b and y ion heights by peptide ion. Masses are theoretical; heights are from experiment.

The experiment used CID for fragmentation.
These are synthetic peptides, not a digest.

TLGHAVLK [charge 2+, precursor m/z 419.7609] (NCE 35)
147.113 8 y(1)+
215.139 16 b(2)+
240.632 8 b(5)++
260.197 3 y(2)+
272.160 2 b(3)+
284.184 2 y(5)++
312.695 21 y(6)++
359.265 2 y(3)+
369.237 15 y(7)++
409.219 2 b(4)+
430.302 5 y(4)+
480.257 1 b(5)+
567.361 5 y(5)+
579.325 5 b(6)+
624.383 100 y(6)+
692.409 12 b(7)+
737.467 2 y(7)+

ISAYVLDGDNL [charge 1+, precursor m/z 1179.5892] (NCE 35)
435.224 5 b(4)+
533.220 42 y(5)+
534.292 32 b(5)+
646.304 100 y(6)+
647.376 37 b(6)+
745.373 29 y(7)+
762.403 6 b(7)+
819.425 18 b(8)+
908.436 18 y(8)+
934.452 63 b(9)+
979.473 36 y(9)+
1048.495 40 b(10)+

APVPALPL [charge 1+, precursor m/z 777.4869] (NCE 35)
229.155 5 y(2)+
268.166 4 b(3)+
342.239 2 y(3)+
436.255 5 b(5)+
510.329 29 y(5)+
549.340 100 b(6)+
609.397 4 y(6)+
646.392 3 b(7)+

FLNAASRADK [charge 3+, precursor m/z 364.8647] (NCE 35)
261.160 9 b(2)+
262.140 2 y(2)+
324.177 2 y(6)++
416.717 100 y(8)++
473.259 13 y(9)++
473.741 8 b(9)++
647.347 2 y(6)+

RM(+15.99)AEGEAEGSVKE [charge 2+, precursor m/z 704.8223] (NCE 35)
276.155 14 y(2)+
375.181 10 b(3)+
445.687 5 b(8)++
474.198 5 b(9)++
504.223 10 b(4)+
519.277 19 y(5)+
626.772 10 y(12)++
631.296 14 b(12)++
648.320 5 y(6)+
690.288 19 b(6)+
719.357 10 y(7)+
761.325 10 b(7)+
890.367 29 b(8)+
905.421 5 y(9)+
947.389 10 b(9)+
1034.421 19 b(10)+
1105.501 10 y(11)+
1133.489 100 b(11)+

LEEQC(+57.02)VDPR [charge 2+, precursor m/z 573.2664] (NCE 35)
175.119 5 y(1)+
243.134 11 b(2)+
272.172 100 y(2)+
372.177 4 b(3)+
387.199 17 y(3)+
452.203 7 y(7)++
486.267 7 y(4)+
500.235 7 b(4)+
516.724 3 y(8)++
646.298 15 y(5)+
660.266 6 b(5)+
759.334 17 b(6)+
774.356 11 y(6)+
874.361 93 b(7)+
903.399 27 y(7)+
1032.442 1 y(8)+